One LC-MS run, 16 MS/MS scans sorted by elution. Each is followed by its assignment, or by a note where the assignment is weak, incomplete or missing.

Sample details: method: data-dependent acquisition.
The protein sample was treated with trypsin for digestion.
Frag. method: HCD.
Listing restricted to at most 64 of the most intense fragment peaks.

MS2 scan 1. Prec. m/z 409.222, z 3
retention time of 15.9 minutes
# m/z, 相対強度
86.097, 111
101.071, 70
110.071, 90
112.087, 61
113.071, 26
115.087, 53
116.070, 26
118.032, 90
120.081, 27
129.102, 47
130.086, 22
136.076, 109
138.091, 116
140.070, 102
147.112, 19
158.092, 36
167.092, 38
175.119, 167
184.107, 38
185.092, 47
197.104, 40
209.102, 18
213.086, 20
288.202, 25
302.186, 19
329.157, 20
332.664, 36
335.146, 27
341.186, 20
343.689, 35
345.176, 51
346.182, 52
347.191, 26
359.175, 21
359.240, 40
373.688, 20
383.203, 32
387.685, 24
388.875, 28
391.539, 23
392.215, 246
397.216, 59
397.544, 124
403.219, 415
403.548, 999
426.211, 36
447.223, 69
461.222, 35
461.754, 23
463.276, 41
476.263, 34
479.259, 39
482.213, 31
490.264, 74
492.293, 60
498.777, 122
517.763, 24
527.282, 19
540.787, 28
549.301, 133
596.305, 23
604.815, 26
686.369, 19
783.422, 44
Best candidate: QTGRPH[Carbamidomethyl]GFLR, 75%; else something else, 25%
Neutral mass: 1224.644 Da
Annotated peaks:
parent-NH3 3+ 403.548
parent-H2O 3+ 403.219
y6 2+ 392.215
y1 175.119
y9 2+ 549.301
y8 2+ 498.777
L/I immonium 86.097
H immonium 110.071
y8-NH3 2+ 490.264
a1 101.071
R-NH3 immonium 112.087
y4 492.293
y6 783.422
y1-NH3 158.092
b4-NH3 426.211
b8-NH3 2+ 461.222
y5 2+ 343.689
y9-NH3 2+ 540.787
F immonium 120.081
y2 288.202
b7-NH3 2+ 387.685
b9-NH3 2+ 517.763
y7-NH3 2+ 461.754
b6-NH3 2+ 359.175
b2-NH3 213.086
y5 686.369

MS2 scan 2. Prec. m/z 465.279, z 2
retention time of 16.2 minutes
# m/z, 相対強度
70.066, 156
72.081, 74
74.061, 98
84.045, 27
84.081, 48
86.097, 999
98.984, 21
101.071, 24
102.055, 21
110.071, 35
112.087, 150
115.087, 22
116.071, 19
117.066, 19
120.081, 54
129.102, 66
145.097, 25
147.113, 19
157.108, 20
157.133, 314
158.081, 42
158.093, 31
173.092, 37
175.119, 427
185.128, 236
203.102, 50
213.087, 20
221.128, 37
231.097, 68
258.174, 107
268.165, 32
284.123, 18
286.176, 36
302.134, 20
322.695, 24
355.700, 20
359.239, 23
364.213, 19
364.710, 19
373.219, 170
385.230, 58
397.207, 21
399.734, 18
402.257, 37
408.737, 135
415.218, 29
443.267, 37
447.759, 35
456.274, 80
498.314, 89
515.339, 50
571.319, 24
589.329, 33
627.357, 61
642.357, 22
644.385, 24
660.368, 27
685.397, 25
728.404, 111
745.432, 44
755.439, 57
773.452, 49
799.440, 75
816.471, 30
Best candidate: no confident match
Neutral mass: 928.543 Da

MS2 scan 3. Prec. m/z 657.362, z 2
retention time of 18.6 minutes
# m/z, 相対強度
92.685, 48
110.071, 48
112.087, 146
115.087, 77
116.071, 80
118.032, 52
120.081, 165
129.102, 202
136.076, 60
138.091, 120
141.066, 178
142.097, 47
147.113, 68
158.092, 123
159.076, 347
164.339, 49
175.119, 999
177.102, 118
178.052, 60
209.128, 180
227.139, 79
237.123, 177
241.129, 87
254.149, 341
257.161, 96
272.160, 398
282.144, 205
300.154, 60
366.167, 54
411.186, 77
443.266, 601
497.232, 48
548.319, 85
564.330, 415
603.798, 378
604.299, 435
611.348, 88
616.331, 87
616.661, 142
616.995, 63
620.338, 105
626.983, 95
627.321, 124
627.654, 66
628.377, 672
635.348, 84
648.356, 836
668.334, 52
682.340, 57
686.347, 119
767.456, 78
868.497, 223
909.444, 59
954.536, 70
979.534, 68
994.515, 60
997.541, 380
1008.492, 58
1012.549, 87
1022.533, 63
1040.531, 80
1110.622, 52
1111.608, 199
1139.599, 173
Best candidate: E[Carbamidomethyl]IETRPGSIVR, 65%; else [Carbamidomethyl]-EIETRPGSIVR, 25%
Neutral mass: 1312.709 Da
Annotated peaks (best match):
y1 175.119
parent-H2O 2+ 648.356
y6 628.377
y8 2+ 443.266
y10 2+ 564.330
a2 272.160
y9-NH3 997.541
a1 159.076
y8-NH3 868.497
b2-H2O 282.144
a10 1111.608
b10 1139.599
R-NH3 immonium 112.087
y1-NH3 158.092
b5 686.347
y2-NH3 257.161
y6-NH3 611.348
b9 1040.531
y7-NH3 767.456
b3-H2O 411.186
b9-H2O 1022.533
b2 300.154
b8-H2O 909.444
b5-H2O 668.334
y10-NH3 1110.622

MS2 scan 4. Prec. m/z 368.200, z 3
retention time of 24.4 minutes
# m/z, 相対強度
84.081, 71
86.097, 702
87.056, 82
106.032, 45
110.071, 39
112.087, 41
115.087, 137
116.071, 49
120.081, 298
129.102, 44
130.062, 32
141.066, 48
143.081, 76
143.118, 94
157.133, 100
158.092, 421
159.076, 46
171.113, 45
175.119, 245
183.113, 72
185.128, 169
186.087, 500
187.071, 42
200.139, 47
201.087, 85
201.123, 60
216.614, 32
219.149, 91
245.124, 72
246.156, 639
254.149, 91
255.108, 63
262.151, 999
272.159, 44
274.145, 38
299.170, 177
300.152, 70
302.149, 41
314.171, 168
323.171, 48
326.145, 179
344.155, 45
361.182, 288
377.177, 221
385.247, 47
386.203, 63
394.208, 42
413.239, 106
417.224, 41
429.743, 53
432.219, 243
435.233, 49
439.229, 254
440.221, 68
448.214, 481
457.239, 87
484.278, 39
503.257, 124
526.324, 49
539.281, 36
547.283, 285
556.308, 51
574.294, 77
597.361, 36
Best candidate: [Carbamidomethyl]-GALSAVVADSR, 70%; else something else, 30%
Neutral mass: 1101.578 Da
Annotated peaks:
y2 262.151
L/I immonium 86.097
b2 186.087
y4 448.214
a2 158.092
y5 547.283
b5-H2O 439.229
y1 175.119
y3 377.177
b3 299.170
int. AL 185.128
int. AL-CO 157.133
int. AV-CO 143.118
int. ALS-H2O 254.149
b5 457.239
a1 87.056
int. LS-H2O 183.113
y2-NH3 245.124
b4 386.203
int. LS 201.123
b6 556.308
int. SA-H2O 141.066
int. SA 159.076
int. AV 171.113
int. ALS 272.159
int. AD 187.071
R-NH3 immonium 112.087
y5 2+ 274.145

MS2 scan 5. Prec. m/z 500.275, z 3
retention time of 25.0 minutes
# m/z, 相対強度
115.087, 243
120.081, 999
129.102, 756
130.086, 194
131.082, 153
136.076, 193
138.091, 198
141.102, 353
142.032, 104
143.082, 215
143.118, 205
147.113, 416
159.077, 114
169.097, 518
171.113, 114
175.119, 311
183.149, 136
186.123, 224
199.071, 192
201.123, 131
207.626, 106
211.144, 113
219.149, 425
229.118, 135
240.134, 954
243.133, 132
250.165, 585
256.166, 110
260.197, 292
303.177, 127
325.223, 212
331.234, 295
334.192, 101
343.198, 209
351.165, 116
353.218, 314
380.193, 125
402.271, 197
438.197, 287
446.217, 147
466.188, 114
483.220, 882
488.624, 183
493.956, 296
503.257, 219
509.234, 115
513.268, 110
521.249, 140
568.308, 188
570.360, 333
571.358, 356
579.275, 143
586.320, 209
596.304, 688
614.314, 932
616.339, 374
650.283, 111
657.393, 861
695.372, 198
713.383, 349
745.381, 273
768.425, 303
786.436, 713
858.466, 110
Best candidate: [Carbamidomethyl]-EAKDLVESAPAALK, 45%; else EAK[Carbamidomethyl]DLVESAPAALK, 15%; else EAKD[Carbamidomethyl]LVESAPAALK, 10%; else E[Carbamidomethyl]AKDLVESAPAALK, 5%; else something else, 25%
Neutral mass: 1497.803 Da
Annotated peaks (best match):
int. APA 240.134
b5 614.314
b4-H2O 483.220
y7 657.393
y1-H2O 129.102
y8 786.436
b5-H2O 596.304
y5 2+ 250.165
y1 147.113
b6 713.383
y6 570.360
int. PAAL 353.218
y8-H2O 768.425
y3 331.234
y2 260.197
a5 586.320
b6-H2O 695.372
y4 402.271
y1-NH3 130.086
a1 159.077
int. AAL 256.166

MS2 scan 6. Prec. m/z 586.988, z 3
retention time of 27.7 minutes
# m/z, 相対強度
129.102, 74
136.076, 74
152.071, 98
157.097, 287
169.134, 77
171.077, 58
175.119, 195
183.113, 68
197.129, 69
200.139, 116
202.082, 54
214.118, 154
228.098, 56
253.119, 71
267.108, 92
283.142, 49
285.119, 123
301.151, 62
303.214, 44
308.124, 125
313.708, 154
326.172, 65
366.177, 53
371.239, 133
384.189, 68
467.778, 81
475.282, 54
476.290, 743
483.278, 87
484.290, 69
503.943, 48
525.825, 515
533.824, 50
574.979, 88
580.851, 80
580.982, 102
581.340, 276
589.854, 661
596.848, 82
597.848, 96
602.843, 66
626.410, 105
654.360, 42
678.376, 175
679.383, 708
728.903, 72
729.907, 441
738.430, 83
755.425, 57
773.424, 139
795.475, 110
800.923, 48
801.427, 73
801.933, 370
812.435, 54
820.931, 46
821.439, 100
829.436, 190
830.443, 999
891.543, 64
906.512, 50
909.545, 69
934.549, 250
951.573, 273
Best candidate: unidentified
Neutral mass: 1757.942 Da

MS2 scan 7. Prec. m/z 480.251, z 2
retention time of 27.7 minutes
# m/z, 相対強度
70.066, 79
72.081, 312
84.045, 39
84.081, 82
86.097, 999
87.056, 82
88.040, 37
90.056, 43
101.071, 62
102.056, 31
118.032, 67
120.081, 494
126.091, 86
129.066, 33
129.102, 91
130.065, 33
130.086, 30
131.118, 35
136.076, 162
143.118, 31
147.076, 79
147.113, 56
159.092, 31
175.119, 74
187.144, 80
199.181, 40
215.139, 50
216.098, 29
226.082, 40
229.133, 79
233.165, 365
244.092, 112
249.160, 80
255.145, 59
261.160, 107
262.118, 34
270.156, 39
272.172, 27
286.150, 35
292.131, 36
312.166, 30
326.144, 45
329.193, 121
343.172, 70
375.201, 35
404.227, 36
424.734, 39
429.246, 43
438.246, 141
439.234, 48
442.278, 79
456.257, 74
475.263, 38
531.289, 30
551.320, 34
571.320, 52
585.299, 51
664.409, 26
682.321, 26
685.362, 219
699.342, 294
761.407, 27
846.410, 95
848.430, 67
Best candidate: KVMPENGGK, 75%; else something else, 25%
Neutral mass: 958.487 Da
Annotated peaks:
V immonium 72.081
b6 699.342
b4-H2O 438.246
y3 261.160
y1-H2O 129.102
K-NH3 immonium 84.081
N immonium 87.056
P immonium 70.066
b4 456.257
y1 147.113
b5 585.299
b4-NH3 439.234
E-H2O immonium 84.045
y4 375.201
E immonium 102.056
y1-NH3 130.086
b6-NH3 682.321

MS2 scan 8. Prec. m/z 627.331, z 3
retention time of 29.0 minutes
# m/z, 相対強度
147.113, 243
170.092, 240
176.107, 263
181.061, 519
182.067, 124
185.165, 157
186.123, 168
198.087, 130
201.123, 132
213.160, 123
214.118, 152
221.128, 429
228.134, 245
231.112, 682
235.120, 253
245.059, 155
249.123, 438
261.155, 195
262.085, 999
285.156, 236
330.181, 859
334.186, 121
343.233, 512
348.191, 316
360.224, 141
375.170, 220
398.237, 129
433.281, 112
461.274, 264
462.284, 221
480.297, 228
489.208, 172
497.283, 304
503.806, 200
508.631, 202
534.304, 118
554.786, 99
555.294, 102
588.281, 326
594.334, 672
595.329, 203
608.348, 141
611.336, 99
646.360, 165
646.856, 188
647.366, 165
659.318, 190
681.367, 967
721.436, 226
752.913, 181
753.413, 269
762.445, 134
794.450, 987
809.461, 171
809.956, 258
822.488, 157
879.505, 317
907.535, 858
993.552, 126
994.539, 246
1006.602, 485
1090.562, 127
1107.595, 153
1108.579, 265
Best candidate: NM[Oxidation]INVALN[Deamidated]NGTLQHPVK, 50%; else NM[Oxidation]INVALNN[Deamidated]GTLQHPVK, 45%
Neutral mass: 1878.971 Da
Annotated peaks (best match):
b2 262.085
y3 343.233
b5 588.281
y8 879.505
y9 2+ 497.283
y14 2+ 753.413
y10 1108.579
y15 2+ 809.956
y1 147.113
int. NVA 285.156
y4 480.297
y6 721.436
y4-H2O 462.284
b3 375.170
b6 659.318
y12 2+ 646.856
b4 489.208
y7 822.488
b2-NH3 245.059
y5 608.348
b2-CH4SO 198.087
int. INVA 398.237
y10-H2O 1090.562
y9 993.552
int. HPV 334.186
y11 2+ 611.336
y10 2+ 554.786

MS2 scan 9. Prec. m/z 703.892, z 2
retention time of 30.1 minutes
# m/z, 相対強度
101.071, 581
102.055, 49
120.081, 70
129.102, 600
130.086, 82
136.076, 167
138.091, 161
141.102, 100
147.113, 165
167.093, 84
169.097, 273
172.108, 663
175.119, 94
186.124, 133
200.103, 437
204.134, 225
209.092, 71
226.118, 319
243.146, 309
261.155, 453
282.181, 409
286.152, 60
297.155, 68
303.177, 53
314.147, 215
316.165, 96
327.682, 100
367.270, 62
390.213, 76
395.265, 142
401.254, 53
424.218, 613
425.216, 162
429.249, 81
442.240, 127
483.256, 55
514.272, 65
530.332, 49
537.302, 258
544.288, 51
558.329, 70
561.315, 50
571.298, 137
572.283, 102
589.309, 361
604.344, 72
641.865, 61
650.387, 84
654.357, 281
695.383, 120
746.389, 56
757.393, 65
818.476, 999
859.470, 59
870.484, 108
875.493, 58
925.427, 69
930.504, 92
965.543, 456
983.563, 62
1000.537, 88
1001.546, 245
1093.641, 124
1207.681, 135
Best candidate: [Carbamidomethyl]-AANKFPAIIYGGK, 70%; else something else, 30%
Neutral mass: 1405.769 Da
Annotated peaks:
y8 818.476
a2 172.108
y4 424.218
y1-H2O 129.102
a1 101.071
y9 965.543
y3 261.155
b2 200.103
int. PAI 282.181
b5 589.309
y3-H2O 243.146
int. PA 169.097
y5 537.302
y2 204.134
b3 314.147
Y immonium 136.076
y1 147.113
b4-NH3 425.216
int. PAII 395.265
b5-H2O 571.298
y11 1207.681
y2-H2O 186.124
b4 442.240
y10 1093.641
parent-NH3 2+ 695.383
b8 870.484
b5-NH3 572.283
int. PA-CO 141.102
int. FPA 316.165
y6 650.387
y1-NH3 130.086
int. FPAI 429.249
int. NKF 390.213
y11 2+ 604.344
int. PAIIY 558.329
F immonium 120.081
b7 757.393
b9 983.563
a3 286.152
a5 561.315

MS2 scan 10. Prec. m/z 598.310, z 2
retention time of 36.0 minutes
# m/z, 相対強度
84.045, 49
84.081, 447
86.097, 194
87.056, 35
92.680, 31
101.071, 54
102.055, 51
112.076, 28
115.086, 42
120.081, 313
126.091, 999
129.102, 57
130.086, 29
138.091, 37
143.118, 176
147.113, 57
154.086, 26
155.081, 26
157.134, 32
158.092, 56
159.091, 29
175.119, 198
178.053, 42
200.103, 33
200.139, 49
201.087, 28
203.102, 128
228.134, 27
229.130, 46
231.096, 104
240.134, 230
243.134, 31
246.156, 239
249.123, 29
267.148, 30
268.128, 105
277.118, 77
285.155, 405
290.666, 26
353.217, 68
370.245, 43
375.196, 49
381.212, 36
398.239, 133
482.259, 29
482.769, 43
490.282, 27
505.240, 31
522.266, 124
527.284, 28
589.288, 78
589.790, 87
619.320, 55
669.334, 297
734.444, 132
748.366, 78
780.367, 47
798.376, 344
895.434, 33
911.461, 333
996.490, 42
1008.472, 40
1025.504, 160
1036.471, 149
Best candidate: K[Acetyl]NIEFFEAR, 85%; else something else, 15%
Calculated mass: 1194.6033 Da; Backbone bonds with an ion: 8 of 8; Neutral mass: 1194.605 Da
Annotated peaks:
K(ac)-NH3 immonium 126.091
b2 285.155
y6 798.376
y7 911.461
F immonium 120.081
y5 669.334
y2 246.156
y1 175.119
L/I immonium 86.097
a1 143.118
y8 1025.504
b3 398.239
y4 522.266
b2-NH3 268.128
parent-NH3 2+ 589.790
int. EF 277.118
y1-NH3 158.092
E immonium 102.055
y3 375.196
int. NI-CO 200.139
E-H2O immonium 84.045
y6-H2O 780.367
y2-NH3 229.130
a3 370.245
y8-NH3 1008.472
b3-NH3 381.212
N immonium 87.056
y4-NH3 505.240
int. IE 243.134
b2-H2O 267.148
int. EF-CO 249.123
int. EA 201.087
b4 527.284
int. NI 228.134

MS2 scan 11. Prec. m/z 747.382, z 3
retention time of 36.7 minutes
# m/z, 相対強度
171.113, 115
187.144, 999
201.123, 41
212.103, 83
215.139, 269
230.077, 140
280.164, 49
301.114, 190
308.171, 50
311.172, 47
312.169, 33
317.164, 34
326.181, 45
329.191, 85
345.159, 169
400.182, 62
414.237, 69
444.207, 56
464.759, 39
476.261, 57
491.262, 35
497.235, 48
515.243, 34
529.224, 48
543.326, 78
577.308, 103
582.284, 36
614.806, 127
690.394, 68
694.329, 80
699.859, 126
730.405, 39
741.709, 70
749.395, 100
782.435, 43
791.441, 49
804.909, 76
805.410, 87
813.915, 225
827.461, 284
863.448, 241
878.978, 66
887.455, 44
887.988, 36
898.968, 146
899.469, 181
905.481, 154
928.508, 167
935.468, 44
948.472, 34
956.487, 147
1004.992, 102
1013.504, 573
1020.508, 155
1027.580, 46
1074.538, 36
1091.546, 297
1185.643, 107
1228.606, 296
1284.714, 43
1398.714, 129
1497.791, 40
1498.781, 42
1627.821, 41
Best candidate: TLNDAVEVK[Acetyl]HADNTLTFGPR, 90%
Calculated mass: 2239.1233 Da; Backbone bonds with an ion: 15 of 19; Neutral mass: 2239.124 Da
Annotated peaks:
a2 187.144
y18 2+ 1013.504
y10 1091.546
y11 1228.606
b2 215.139
y15 2+ 863.448
y14 2+ 813.915
int. NDA 301.114
y16 2+ 13C 899.469
y9 1020.508
y8 905.481
y16 2+ 898.968
int. ND 230.077
y12 1398.714
y11 2+ 614.806
y12 2+ 699.859
int. AV 171.113
y5 577.308
y18-NH3 2+ 1004.992
y13 2+ 749.395
y14-H2O 2+ 13C 805.410
y3 329.191
y14-H2O 2+ 804.909
parent-NH3 3+ 741.709
y6 690.394
int. NDAV 400.182
y4 476.261
b4 444.207
int. K[Acetyl]H 308.171
y7 791.441
b5-H2O 497.235
b3-H2O 311.172
y13 13C 1498.781
y13 1497.791
b5 515.243
y3-NH3 312.169

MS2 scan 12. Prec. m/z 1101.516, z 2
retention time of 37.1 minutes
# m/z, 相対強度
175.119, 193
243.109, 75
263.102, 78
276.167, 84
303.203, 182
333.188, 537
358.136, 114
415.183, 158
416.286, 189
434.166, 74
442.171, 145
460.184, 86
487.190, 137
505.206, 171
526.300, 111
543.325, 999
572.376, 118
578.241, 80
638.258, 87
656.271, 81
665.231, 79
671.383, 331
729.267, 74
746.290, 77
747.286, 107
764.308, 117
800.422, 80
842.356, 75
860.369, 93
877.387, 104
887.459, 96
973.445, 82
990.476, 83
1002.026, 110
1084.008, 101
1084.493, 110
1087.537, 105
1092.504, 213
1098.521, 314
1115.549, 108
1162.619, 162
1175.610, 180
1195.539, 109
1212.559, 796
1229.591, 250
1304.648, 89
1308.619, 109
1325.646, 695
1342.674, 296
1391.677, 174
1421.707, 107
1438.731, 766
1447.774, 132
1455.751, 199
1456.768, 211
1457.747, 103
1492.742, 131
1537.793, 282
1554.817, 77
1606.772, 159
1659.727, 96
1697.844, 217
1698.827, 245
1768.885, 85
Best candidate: FDGNAC[Carbamidomethyl]VILN[Ammonia-loss]NNSEQPIGTR, 25%; else FDGNAC[Carbamidomethyl]VILNNN[Ammonia-loss]SEQPIGTR, 15%; else FDGNAC[Carbamidomethyl]VLLNNN[Ammonia-loss]SEQPIGTR, 15%; else FDGNAC[Carbamidomethyl]VILNN[Ammonia-loss]NSEQPIGTR, 15%; else something else, 30%
Neutral mass: 2201.017 Da
Annotated peaks (best match):
y5 543.325
y11 1212.559
y13 1438.731
y12 1325.646
y3 333.188
y6 671.383
y10-NH3 1098.521
y14 1537.793
y15 1697.844
parent-H2O 2+ 1092.504
y1 175.119
b5 505.206
b5-H2O 487.190
b7 764.308
int. DGNA 358.136
y5-NH3 526.300
y11-NH3 1195.539
y12-NH3 1308.619
y10 1115.549
b7-NH3 747.286
y13-NH3 1421.707
b8 877.387
y8 887.459
b15 1659.727
b8-NH3 860.369
y16 1768.885
y2 276.167
b9 990.476
b9-NH3 973.445
y7 800.422
b6 665.231
b2 263.102
b7-H2O 746.290
int. GNA 243.109
b4 434.166

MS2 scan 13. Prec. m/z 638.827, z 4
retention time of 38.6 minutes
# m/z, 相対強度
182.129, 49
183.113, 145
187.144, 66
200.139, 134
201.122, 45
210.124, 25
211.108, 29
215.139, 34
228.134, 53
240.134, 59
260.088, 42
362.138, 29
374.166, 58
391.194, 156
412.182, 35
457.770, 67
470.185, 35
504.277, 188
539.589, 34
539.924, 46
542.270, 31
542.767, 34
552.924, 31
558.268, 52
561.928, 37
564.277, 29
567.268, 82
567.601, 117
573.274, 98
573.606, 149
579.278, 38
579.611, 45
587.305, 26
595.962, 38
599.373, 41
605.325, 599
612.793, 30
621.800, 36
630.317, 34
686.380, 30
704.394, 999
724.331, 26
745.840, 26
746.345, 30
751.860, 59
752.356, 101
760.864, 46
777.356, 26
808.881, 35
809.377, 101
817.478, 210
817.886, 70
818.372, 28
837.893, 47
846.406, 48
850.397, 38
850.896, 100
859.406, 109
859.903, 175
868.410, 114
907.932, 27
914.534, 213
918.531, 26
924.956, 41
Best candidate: QVSDGVAHIH[Carbamidomethyl]ASFNNTIVTITDR, 25%; else QVSDGVAH[Carbamidomethyl]IHASFNNTIVTITDR, 10%; else something else, 65%
Neutral mass: 2551.279 Da
Annotated peaks (best match):
y6 704.394
y5 605.325
y7 817.478
y4 504.277
b16-NH3 2+ 859.903
y3 391.194
int. VT-H2O 183.113
a2 200.139
b16 2+ 868.410
b16-H2O 2+ 859.406
b14-NH3 2+ 752.356
b15-NH3 2+ 809.377
b15 2+ 817.886
int. TI-CO 187.144
b14-H2O 2+ 751.860
y3-NH3 374.166
b2 228.134
b14 2+ 760.864
b16 3+ 13C 579.611
int. VT 201.122
int. SDG 260.088
b17 2+ 924.956
b16 3+ 579.278
b12-NH3 2+ 621.800
b5-NH3 470.185
b4-H2O 412.182
b15-H2O 2+ 808.881
b10-NH3 2+ 542.767
int. TI 215.139
b10-H2O 2+ 542.270
y6-H2O 686.380
b2-NH3 211.108
b8-NH3 777.356
y8 918.531
b2-H2O 210.124

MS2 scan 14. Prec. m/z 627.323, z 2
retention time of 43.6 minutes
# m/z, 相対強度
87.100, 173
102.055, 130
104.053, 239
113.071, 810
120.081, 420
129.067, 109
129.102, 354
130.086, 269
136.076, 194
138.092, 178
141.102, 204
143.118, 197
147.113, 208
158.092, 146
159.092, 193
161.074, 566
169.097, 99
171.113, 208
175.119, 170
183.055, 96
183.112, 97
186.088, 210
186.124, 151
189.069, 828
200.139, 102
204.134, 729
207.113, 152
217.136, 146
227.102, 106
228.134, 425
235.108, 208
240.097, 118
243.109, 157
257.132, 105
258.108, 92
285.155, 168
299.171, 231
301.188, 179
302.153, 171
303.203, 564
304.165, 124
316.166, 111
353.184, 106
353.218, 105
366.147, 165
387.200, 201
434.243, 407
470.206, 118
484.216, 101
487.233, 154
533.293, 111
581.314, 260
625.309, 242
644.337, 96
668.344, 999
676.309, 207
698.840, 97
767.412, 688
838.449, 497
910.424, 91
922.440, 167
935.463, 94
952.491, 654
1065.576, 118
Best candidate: GMINAVSFM[Carbamidomethyl]VK, 30%; else GMINAVSFMVK[Carbamidomethyl], 15%; else something else, 55%
Neutral mass: 1252.631 Da
Annotated peaks (best match):
y5 668.344
b2 189.069
y6 767.412
y8 952.491
a2 161.074
y7 838.449
int. IN 228.134
F immonium 120.081
y3 434.243
y1-H2O 129.102
y1-NH3 130.086
y4 581.314
M immonium 104.053
int. INA 299.171
int. NA 186.088
int. AV 171.113
y1 147.113
int. SF 235.108
int. AV-CO 143.118
b3 302.153
int. NAV 285.155
b5 487.233
int. SF-CO 207.113
int. NA-CO 158.092
b5-NH3 470.206
y9 1065.576
y9 2+ 533.293
int. IN-CO 200.139
y8-NH3 935.463

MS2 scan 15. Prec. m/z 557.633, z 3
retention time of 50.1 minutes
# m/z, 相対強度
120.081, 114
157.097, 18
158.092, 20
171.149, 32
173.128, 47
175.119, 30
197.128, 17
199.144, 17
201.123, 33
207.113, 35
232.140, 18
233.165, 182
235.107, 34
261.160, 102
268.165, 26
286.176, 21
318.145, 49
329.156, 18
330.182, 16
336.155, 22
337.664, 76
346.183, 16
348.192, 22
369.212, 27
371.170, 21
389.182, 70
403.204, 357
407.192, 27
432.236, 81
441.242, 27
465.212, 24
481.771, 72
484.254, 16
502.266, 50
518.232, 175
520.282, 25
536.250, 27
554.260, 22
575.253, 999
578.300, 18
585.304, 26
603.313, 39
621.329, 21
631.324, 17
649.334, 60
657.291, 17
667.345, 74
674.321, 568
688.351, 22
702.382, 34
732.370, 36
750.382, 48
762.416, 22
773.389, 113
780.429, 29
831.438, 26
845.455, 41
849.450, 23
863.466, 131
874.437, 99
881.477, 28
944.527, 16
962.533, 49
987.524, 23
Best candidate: IFSFTALTVVGNGEGR at M+3, 99%
Calculated mass: 1666.8679 Da; Backbone bonds with an ion: 7 of 15; Neutral mass: 1669.877 Da (M+3 peak)
Annotated peaks:
a2 233.165
b8-H2O 863.466
F immonium 120.081
b2 261.160
b6 667.345
b6-H2O 649.334
int. SFT-H2O 318.145
b9-H2O 962.533
y1 175.119
b7 780.429
b8 881.477
int. SFTA 407.192
int. TAL-H2O 268.165
b3 348.192
b7-H2O 762.416
int. SFT 336.155
int. TAL 286.176
y1-NH3 158.092
b5-H2O 578.300
y2 232.140
b3-H2O 330.182

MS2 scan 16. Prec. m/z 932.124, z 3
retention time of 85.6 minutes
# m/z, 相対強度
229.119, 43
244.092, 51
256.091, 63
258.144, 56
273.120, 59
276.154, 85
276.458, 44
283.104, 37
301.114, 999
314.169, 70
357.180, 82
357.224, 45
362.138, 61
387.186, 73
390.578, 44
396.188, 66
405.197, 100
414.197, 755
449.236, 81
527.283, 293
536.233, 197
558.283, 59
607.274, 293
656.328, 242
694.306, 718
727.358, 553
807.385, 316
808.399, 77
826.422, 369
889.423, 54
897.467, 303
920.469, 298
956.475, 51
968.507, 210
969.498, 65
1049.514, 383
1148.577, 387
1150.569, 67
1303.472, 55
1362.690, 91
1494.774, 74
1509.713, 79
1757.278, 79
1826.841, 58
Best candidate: [Carbamidomethyl]-DQIIEAVAAMSVM[Oxidation]DVVELISAMEEK, 60%; else [Carbamidomethyl]-DQIIEAVAAM[Oxidation]SVMDVVELISAMEEK, 5%; else something else, 35%
Neutral mass: 2793.350 Da
Annotated peaks (best match):
b2 301.114
b3 414.197
y6 694.306
b6 727.358
y10 1148.577
y9 1049.514
b7 826.422
y7 807.385
b8 897.467
y8 920.469
b4 527.283
y5 607.274
b5 656.328
b9 968.507
y4 536.233
y3 405.197
y12 1362.690
y2 276.154
y13 1509.713
y3-H2O 387.186
int. IEA 314.169
b3-H2O 396.188
int. VM[Oxidation]D 362.138
a2 273.120
y16 1826.841
y2-H2O 258.144
int. VE 229.119
b2-H2O 283.104